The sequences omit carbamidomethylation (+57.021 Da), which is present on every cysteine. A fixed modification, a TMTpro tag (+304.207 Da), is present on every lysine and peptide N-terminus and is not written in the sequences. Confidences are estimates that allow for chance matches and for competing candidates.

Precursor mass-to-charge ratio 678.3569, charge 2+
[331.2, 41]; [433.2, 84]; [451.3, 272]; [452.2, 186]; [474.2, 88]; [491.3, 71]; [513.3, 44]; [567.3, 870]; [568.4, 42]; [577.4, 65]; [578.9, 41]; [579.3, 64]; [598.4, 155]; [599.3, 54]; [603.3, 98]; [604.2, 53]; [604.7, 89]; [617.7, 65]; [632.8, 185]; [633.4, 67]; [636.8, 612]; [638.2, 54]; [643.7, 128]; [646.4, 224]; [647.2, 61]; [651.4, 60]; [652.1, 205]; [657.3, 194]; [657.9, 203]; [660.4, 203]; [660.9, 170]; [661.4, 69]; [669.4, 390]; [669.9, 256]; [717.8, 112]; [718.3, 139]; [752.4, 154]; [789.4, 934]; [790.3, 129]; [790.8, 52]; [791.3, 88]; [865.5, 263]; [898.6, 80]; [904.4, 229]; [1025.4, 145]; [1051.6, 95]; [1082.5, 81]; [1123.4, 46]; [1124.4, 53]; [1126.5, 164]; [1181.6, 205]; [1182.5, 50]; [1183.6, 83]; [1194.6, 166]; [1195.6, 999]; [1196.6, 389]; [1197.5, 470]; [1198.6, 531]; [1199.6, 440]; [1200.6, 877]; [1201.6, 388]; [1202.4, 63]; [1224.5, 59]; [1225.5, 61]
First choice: FDNALCGVR - 98%
Modified residues: only the fixed ones | Molecular formula: C52[13C]7H95N15[15N]2O17S | Calculated mass: 1354.6988 Da | Mass error: +0.3 ppm | Intensity explained: 30% | From protein: Coagulation factor 5/8 type-like (KY5_6053c, A0A291QH89) | Location: 290-298 | Observed mass: 1354.699 Da
Labelled peaks: 331.2 y3 +GVR, 491.3 y4 +C, 789.4 y7 +NAL, 904.4 y8 +D, 452.2 b1 +F, 567.3 b2 +D, 752.4 b4 +NA, 865.5 b5 +L, 1025.4 b6 +C, 1082.5 b7 +G, 1181.6 b8 +V, 474.2 y4-NH3, 669.4 precursor-H2O 2+, 568.4 b2 M+1, 790.3 y7 M+1, 1182.5 b8 M+1

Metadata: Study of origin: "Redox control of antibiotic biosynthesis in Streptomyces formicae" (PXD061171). Source species: Streptomyces formicae. Experimental condition: material: whole-cell biomass; medium: SFM agar; time: 5 days growth. Proteolytic enzyme: trypsin. Instrument used: Orbitrap Eclipse. Fragmentation used: CID. Fragments were measured at unit resolution, so match them within 0.5 m/z.